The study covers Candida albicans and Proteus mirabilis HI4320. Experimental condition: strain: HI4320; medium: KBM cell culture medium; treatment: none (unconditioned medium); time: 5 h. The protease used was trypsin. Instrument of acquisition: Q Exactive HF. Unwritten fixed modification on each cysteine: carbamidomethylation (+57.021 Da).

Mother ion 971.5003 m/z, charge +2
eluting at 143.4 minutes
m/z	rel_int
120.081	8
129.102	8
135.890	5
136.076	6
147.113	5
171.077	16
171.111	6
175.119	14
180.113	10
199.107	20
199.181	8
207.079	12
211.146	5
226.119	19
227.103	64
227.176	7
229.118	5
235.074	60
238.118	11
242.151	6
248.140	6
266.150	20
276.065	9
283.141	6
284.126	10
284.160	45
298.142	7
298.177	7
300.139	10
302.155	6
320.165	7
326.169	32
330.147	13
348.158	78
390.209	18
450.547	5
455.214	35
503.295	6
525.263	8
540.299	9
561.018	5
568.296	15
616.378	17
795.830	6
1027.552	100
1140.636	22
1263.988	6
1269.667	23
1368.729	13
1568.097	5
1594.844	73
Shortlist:
1) M[+15.9949]SIPEVELPNAELISQR [0.99]
Modified residues: oxidation on M1
Molecular formula: C83H140N22O29S
Cleavages seen: 10 of 16
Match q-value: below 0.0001
Protein match: ATP-dependent RNA helicase DeaD (deaD, B4F2C5)
Protein positions: 372-388
Taxon: Proteus mirabilis
Precursor neutral mass: 1940.986 Da
Peak assignments: y1 (175.119), y3 (390.209), y4 (503.295), y5 (616.378), y9 (1027.552), y10 (1140.636), y11 (1269.667), y12 (1368.729), y14 (1594.844), b2 (235.074), b3 (348.158), b2-CH4SO (171.077), b3-CH4SO (284.160), b3-H2O (330.147), a2 (207.079), a3 (320.165), PE-CO internal (199.107), LI-CO internal (199.181), IP internal (211.146), PE internal (227.103), LI internal (227.176), EV internal (229.118), PNA internal (283.141), SIP internal (298.177), PEV internal (326.169), PEVE internal (455.214), PNAEL internal (525.263), PEVEL internal (568.296)